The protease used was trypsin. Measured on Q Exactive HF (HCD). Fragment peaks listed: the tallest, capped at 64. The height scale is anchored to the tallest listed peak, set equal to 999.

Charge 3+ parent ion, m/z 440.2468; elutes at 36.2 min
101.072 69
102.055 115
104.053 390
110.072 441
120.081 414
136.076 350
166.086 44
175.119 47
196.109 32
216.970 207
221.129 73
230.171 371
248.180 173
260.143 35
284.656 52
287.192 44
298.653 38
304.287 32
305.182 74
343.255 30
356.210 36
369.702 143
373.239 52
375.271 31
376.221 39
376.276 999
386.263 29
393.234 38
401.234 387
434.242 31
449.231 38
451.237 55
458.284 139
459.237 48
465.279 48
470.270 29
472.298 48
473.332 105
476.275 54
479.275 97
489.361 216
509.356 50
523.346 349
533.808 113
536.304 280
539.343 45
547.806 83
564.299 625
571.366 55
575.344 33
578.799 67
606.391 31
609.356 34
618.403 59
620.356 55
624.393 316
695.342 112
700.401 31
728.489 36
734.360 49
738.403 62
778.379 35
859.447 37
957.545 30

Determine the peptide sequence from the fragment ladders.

Neutral precursor mass: 1317.719 Da, from m/z 440.2468 at charge 3+.

y ladder as read from the C-terminus, with water plus a proton (19.018) as the base:
y1 376.276: +357.258 = K(+229.16)
y2 523.346: +147.070 = F
y3 624.393: +101.047 = T
How far from the last y ion to MH+? 694.33 = unidentified residues

b ions in order from the N-terminus, measured from a proton (1.007):
b1 287.192: +286.185 = G with the terminal +229.16
b2 401.234: +114.042 = N
b3 564.299: +163.065 = Y
b4 695.342: +131.043 = M
From the last b ion to the whole peptide (MH+ - H2O): 605.37 = unidentified residues

With a calculated mass of 1317.716 Da, [+229.1629]-GNYMTFK[+229.1629] is the matched peptide.

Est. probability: 0.99
Peak annotations: imm. M = 104.053; imm. F = 120.081; imm. Y = 136.076; tag ion = 230.171; b1 = 287.192; a2 = 373.239; y1 = 376.276; b2 = 401.234; parent-H2O 3+ = 434.242; y5-NH3 2+ = 451.237; y2 = 523.346; a3 = 536.304; b3 = 564.299; y3 = 624.393; b4 = 695.342; y4-NH3 = 738.403; b5-H2O = 778.379